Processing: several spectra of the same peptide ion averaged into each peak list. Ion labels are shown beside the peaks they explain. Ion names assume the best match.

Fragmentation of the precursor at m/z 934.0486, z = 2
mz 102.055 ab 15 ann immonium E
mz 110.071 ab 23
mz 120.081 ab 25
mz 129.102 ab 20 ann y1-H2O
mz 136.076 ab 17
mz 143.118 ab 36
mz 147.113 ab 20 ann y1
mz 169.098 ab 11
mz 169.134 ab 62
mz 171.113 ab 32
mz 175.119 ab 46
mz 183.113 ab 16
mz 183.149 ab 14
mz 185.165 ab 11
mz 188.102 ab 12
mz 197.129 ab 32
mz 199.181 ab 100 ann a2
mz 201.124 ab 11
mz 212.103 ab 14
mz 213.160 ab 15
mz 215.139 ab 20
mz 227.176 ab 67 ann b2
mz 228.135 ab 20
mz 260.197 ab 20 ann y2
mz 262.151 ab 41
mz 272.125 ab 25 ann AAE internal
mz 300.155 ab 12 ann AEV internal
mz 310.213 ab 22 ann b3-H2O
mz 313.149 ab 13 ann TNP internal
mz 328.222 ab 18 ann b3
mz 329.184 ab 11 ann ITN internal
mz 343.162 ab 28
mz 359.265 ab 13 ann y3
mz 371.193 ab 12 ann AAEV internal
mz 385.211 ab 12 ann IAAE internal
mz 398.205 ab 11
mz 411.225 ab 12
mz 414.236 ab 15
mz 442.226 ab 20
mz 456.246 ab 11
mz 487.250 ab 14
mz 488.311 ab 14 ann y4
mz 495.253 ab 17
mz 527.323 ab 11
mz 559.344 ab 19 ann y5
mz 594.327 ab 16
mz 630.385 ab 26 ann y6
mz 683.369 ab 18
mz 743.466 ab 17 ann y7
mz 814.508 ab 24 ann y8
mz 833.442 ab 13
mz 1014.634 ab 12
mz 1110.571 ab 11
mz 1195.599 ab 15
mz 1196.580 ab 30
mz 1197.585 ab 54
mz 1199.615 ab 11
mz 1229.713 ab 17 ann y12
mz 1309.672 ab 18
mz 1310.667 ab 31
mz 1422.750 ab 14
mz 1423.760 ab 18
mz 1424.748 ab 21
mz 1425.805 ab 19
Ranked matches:
  IITNPVNTTVAIAAEVLK [99%]
Mods: none | Chemical formula: C84H147N21O26 | Share of listed intensity explained: 36% | Bond coverage: 11 of 17 | Protein match: Malate dehydrogenase (mdh, P61889) | Residues: 116-133 | Organism: Escherichia coli

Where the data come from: Origin (species): Escherichia coli. Fragmentation technique: HCD.